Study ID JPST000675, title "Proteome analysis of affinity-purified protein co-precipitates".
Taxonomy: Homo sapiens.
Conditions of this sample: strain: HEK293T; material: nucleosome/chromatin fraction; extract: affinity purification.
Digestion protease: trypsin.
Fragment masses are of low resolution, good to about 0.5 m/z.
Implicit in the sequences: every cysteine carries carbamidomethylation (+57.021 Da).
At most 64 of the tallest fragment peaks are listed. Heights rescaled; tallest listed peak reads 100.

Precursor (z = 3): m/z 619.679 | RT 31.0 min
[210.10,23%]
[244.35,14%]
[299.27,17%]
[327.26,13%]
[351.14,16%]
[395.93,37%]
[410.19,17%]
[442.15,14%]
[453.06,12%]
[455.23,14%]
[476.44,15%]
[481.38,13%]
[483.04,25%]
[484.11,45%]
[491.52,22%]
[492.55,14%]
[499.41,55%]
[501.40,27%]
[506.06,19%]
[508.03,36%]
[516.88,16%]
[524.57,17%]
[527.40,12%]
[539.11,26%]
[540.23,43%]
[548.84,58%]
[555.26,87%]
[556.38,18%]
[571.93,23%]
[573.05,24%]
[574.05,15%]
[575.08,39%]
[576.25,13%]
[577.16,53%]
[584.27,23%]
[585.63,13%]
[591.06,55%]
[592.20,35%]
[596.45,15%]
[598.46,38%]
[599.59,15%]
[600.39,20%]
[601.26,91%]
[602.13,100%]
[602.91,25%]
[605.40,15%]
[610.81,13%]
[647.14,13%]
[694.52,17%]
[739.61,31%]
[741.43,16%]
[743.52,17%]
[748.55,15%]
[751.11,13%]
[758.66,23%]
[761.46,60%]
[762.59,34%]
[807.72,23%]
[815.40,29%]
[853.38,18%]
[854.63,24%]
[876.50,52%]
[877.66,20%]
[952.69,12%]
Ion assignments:
499.41 y4
598.46 y5 +V
761.46 y6 +Y
876.50 y7 +D
815.40 y14++
327.26 b3 +ARV
555.26 b5 +PM
853.38 b8 +PSN
491.52 b9++ +K
548.84 b10++ +D
807.72 b14++
481.38 y4-H2O
743.52 y6-H2O
299.27 a3
556.38 b5 isotope
599.59 y5 isotope
762.59 y6 isotope
877.66 y7 isotope
Top candidate: ARVPMPSNKDYVVRPK [0.99]
Modified residues: none | Formula: C82H137N25O22S | Theoretical neutral mass: 1856.0091 Da | Matched intensity: 33% | Bonds covered: 9 of 15 | Protein: Protein IWS1 homolog (IWS1, Q96ST2) | Protein's organism: Homo sapiens | Order not fixed by the main ion series: A1-R2, P4-M5, P6-N8, V13-R14, P15-K16